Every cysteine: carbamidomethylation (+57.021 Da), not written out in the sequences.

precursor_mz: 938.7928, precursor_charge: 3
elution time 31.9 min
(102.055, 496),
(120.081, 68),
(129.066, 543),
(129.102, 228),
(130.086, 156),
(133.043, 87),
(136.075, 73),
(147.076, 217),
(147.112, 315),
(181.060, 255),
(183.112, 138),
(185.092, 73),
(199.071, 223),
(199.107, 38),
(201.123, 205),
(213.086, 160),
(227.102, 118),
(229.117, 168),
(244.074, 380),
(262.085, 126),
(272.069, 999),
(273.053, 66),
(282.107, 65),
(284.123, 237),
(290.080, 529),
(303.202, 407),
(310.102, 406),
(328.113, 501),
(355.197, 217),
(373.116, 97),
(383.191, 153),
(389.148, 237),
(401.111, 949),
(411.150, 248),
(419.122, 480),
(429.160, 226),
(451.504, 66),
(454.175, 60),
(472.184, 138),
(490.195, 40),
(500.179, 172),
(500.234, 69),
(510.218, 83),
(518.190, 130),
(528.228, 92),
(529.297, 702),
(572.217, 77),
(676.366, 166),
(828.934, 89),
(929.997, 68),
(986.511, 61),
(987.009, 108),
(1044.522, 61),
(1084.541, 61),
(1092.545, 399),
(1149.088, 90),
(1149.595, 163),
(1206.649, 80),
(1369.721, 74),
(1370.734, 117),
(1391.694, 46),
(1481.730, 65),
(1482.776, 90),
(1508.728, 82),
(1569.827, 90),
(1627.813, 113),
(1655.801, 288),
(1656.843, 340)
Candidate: ECEVLPDDTVSSLYNRFLFPEGVK
Assignment confidence: 0.99
PTMs: only the fixed ones
Elemental formula: C126H192N30O41S
Error: -0.6 ppm
Explained intensity: 69%
Backbone bonds with an ion: 13 of 23
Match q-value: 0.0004
Observed mass: 2813.357 Da
Assignments: {"102.06": "a1+", "120.08": "F immonium", "129.10": "y1-H2O+", "130.09": "y1-NH3+", "133.04": "C(cam) immonium", "136.08": "Y immonium", "147.11": "y1+", "183.11": "internal-TV-H2O", "185.09": "internal-PD-CO", "199.11": "internal-PE-CO", "201.12": "internal-TV", "213.09": "internal-PD", "227.10": "internal-PE", "229.12": "internal-EV", "262.09": "a2+", "272.07": "b2-H2O+", "284.12": "internal-PEG", "290.08": "b2+", "303.20": "y3+", "328.11": "internal-PDD", "383.19": "internal-PEGV", "389.15": "internal-CEV", "401.11": "b3-H2O+", "419.12": "b3+", "429.16": "internal-PDDT", "490.20": "a4+", "500.18": "b4-H2O+", "518.19": "b4+", "528.23": "internal-PDDTV", "529.30": "y5+", "676.37": "y6+", "828.93": "y14++", "986.51": "y17++", "987.01": "y17++ isotope", "1092.55": "y19++", "1149.09": "y20++", "1149.60": "y20++ isotope", "1206.65": "y10+", "1369.72": "y11+", "1370.73": "y11+ isotope", "1569.83": "y13+"}

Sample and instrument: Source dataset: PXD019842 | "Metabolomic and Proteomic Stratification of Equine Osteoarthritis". Sample organism: Equus caballus. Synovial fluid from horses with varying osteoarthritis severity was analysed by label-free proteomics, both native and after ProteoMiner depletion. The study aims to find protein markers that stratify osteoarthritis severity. Conditions of this sample: material: synovial fluid; extract: ProteoMiner depleted. Digestion enzyme: trypsin. For these measurements the instrument was Q Exactive.